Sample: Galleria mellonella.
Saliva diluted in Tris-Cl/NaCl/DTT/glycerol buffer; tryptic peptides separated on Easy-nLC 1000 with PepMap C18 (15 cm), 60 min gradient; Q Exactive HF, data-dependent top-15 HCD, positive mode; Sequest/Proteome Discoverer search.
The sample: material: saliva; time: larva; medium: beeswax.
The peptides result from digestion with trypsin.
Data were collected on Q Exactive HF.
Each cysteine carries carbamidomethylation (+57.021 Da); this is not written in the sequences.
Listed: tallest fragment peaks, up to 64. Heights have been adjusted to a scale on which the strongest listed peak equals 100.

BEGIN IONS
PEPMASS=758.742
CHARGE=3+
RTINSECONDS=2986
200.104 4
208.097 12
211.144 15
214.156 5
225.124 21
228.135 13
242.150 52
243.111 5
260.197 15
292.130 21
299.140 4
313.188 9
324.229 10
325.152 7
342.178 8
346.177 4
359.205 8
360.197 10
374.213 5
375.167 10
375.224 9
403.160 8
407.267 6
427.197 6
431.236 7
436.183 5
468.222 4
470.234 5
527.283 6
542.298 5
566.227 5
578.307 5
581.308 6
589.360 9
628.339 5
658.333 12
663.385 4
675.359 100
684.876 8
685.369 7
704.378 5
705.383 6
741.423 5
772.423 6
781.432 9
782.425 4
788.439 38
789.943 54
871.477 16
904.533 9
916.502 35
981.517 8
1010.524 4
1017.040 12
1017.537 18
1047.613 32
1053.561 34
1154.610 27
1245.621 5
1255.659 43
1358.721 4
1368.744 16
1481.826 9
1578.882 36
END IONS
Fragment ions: -
Rank 1: unidentified
Measured neutral mass: 2273.204 Da